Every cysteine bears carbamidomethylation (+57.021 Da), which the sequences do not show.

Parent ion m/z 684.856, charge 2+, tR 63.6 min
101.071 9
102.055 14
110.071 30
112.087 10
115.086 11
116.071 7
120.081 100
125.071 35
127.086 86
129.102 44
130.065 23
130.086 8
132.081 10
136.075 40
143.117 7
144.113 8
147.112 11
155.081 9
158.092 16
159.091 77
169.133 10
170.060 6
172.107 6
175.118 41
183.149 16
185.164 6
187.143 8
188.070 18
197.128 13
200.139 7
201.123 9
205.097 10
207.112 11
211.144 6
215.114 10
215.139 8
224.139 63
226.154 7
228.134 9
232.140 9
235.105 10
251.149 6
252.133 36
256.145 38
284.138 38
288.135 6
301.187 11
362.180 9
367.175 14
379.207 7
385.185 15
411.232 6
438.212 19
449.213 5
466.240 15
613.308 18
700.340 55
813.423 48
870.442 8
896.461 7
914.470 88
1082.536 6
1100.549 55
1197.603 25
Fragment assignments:
- immonium R-NH3, 112.087
- immonium F, 120.081
- a1, 144.113
- y1-NH3, 158.092
- immonium W, 159.091
- b1, 172.107
- y1, 175.118
- int(TL-CO), 187.143
- int(TL-H2O), 197.128
- int(LS), 201.123
- int(FG), 205.097
- int(SF-CO), 207.112
- y2-NH3, 215.114
- int(TL), 215.139
- y2, 232.140
- int(SF), 235.105
- b2-H2O, 251.149
- b2-NH3, 252.133
- int(PW-CO), 256.145
- int(PW), 284.138
- int(WT), 288.135
- y3-NH3, 362.180
- int(PWT-H2O), 367.175
- y3, 379.207
- int(PWT), 385.185
- b3-NH3, 438.212
- y4-NH3, 449.213
- y4, 466.240
- y5, 613.308
- y6, 700.340
- y7, 813.423
- y8-H2O, 896.461
- y8, 914.470
- y9-H2O, 1082.536
- y9, 1100.549
- y10, 1197.603
Matches:
* [Carbamyl]-KPWTLSFSFGR | good
Modifications: carbamylation on the N-terminus
Molecular formula: C65H93N17O16
Intensity explained: 63%

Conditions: The sample was digested using trypsin. MS2 fragmentation method: HCD.